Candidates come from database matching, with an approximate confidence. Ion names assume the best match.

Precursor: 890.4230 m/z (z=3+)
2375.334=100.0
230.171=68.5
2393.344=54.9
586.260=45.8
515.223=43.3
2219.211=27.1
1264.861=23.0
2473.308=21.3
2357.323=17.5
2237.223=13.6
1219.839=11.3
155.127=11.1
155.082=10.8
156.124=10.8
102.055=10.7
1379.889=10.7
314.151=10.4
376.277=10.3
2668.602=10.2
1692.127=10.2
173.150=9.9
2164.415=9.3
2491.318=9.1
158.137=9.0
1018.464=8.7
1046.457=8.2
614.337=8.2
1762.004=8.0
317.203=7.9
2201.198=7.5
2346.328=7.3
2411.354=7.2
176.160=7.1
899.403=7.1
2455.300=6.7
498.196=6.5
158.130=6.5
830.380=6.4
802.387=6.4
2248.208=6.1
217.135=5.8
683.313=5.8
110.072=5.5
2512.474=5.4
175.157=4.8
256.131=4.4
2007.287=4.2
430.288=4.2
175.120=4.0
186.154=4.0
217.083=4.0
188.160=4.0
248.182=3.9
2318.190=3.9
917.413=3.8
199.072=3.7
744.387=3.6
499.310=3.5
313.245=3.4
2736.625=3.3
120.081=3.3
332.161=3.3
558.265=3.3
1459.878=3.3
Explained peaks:
y1+ +K[TMT6plex]: 376.277
y5+: 1264.861
y6+ +D: 1379.889
b1+ +[TMT6plex]-S: 317.203
b2+ +L: 430.288
b3-H3PO4+: 499.310
b4-H3PO4+: 614.337
imm(E): 102.055
whole tag: 230.171
Candidates, best first:
- [TMT6plex]-SLS[Phospho]DS[Phospho]ES[Phospho]DDSK[TMT6plex]SK[TMT6plex]K[TMT6plex] (confidence 85%)
Formula: C91[13C]16H184N21[15N]4O46P3 | Intensity explained: 19% | Backbone bonds with an ion: 5 of 13 | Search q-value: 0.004 | Protein match: Chromobox protein homolog 3 (CBX3, Q13185) | Residues: 93-106 | Species: Homo sapiens

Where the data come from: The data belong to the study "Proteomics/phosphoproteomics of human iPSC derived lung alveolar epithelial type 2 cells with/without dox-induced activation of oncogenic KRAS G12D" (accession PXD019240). The sample material stems from Homo sapiens. Recorded for this sample: strain: iPSC line with NKX2-1 GFP and SFTPC tdTomato reporters; material: iPSC-derived alveolar epithelial type 2 cells; genotype: doxycycline-inducible KRAS G12D in AAVS1; extract: phosphopeptide enrichment; tmt mix: doxycycline vs vehicle. The proteins underwent trypsin digestion. MS used: Q Exactive HF-X. Peaks come from MaxQuant's processed lists, in which most multiply charged fragments are given as 1+.